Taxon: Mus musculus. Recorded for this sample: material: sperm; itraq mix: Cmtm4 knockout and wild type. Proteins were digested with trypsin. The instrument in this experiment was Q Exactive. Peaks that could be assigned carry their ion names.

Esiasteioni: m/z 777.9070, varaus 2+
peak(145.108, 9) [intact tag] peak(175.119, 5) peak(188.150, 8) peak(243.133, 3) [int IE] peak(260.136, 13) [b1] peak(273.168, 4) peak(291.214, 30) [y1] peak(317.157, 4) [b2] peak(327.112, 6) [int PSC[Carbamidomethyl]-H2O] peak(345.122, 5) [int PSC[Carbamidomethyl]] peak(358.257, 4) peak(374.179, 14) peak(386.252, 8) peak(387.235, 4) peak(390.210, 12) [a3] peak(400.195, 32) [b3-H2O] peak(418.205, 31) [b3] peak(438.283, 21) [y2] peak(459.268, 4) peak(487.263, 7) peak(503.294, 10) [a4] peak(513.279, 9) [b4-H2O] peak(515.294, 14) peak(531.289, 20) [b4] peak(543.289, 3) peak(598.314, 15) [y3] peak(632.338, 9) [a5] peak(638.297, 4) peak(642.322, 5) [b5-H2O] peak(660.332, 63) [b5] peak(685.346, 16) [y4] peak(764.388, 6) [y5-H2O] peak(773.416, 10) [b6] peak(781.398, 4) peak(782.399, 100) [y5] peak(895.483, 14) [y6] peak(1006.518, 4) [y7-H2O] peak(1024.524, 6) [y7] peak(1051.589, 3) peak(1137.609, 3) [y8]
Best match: [iTRAQ4plex]-DGTIEIPSC[Carbamidomethyl]FK[iTRAQ4plex]
Reliability: very high
Molecular formula: C63[13C]6H111N15[15N]2O21S
Monoisotopic mass: 1553.8003 Da
Precursor mass error: -0.6 ppm
Intensity explained: 84%
Neutral mass: 1553.799 Da
Order taken from the database: none